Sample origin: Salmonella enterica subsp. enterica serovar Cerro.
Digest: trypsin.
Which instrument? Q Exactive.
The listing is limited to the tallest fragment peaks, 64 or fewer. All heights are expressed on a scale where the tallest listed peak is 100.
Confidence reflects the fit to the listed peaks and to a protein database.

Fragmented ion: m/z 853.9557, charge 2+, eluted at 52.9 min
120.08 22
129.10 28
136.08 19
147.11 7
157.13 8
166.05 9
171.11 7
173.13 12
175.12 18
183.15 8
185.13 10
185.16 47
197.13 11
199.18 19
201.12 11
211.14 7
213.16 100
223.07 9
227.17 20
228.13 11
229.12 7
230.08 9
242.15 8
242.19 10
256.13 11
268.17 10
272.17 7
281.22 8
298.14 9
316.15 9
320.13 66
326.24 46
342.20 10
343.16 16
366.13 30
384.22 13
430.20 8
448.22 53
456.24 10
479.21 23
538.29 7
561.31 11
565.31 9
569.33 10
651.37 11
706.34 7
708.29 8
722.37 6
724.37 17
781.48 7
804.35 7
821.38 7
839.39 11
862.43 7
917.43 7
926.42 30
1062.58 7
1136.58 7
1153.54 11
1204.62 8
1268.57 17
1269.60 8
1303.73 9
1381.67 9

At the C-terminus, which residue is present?
It is methionine (M).

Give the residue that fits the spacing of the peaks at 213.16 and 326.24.
The match is leucine or isoleucine (L/I): gap 113.08, residue mass 113.08.

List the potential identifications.
VLLLDNLSDYIKPGM(+15.99) [confident]

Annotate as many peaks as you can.
* 166.05 = y1 +M(+15.99)
* 223.07 = y2 +G
* 320.13 = y3 +P
* 448.22 = y4 +K
* 561.31 = y5 +I
* 724.37 = y6 +Y
* 839.39 = y7 +D
* 926.42 = y8 +S
* 1153.54 = y10 +NL
* 1268.57 = y11 +D
* 1381.67 = y12 +L
* 213.16 = b2 +VL
* 326.24 = b3 +L
* 781.48 = b7
* 256.13 = y3-CH4SO
* 384.22 = y4-CH4SO
* 821.38 = y7-H2O
* 862.43 = y8-CH4SO
* 651.37 = b6-NH3
* 185.16 = a2
* 173.13 = internal LS-CO
* 199.18 = internal LL-CO
* 201.12 = internal LS
* 227.17 = internal LL
* 228.13 = internal NL
* 229.12 = internal LD
* 230.08 = internal DN
* 242.19 = internal IK
* 298.14 = internal LSD-H2O
* 316.15 = internal LSD
* 342.20 = internal LLD
* 343.16 = internal LDN
* 366.13 = internal SDY
* 430.20 = internal DNLS
* 456.24 = internal LLDN
* 479.21 = internal LSDY
* 136.08 = imm(Y)

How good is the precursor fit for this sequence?
The calculated value is m/z 853.9553, and the resulting error is +0.5 ppm.

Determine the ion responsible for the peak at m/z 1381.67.
Identity of m/z 1381.67: y12 - the last 12 residues (LDNLSDYIKPGM), charge 1+.